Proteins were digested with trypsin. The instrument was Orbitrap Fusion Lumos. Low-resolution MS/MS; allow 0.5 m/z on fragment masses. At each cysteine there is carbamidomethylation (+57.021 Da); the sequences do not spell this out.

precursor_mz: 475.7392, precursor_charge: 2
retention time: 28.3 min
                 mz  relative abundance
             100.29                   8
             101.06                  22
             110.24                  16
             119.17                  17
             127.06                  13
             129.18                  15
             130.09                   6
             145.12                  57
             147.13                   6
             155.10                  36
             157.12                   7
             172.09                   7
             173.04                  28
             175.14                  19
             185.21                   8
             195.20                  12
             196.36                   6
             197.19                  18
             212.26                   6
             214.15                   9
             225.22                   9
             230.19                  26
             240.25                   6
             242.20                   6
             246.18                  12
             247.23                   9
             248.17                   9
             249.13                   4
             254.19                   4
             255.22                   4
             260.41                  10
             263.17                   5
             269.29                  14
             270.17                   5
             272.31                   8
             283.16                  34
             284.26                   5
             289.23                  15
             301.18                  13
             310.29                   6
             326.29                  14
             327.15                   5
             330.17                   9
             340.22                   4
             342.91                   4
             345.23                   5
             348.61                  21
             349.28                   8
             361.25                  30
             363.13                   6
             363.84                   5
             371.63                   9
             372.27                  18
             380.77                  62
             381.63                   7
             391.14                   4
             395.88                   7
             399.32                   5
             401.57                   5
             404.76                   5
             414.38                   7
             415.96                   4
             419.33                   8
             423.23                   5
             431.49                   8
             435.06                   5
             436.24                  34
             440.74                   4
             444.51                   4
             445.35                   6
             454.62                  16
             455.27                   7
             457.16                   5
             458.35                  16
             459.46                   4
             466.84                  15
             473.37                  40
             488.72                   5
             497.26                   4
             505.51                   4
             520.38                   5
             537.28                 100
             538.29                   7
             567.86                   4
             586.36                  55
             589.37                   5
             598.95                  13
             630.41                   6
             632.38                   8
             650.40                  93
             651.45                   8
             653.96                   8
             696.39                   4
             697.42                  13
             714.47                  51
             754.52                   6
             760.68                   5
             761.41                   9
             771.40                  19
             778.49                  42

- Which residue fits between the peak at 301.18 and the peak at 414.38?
  The spacing of 113.20 matches leucine or isoleucine (L/I), whose residue mass is 113.08.

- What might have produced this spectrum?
  ATQLTM[Oxidation]NR, 0.99

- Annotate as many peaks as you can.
  a(2) = 145.12, b(2)-18 = 155.10, y(1)-18 = 157.12, b(2) = 173.04, y(1) = 175.14, y(4)^2 = 269.29, b(3)-18 = 283.16, y(2) = 289.23, b(3) = 301.18, b(4) = 414.38, y(3) = 436.24, p-18^2 = 466.84, b(5)-18 = 497.26, y(4) = 537.28, y(4) 13C = 538.29, y(5)-18 = 632.38, y(5) = 650.40, y(5) 13C = 651.45, y(6)-17 = 761.41, y(6) = 778.49

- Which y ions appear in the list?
  y1, y2, y3, y4, y5 and y6.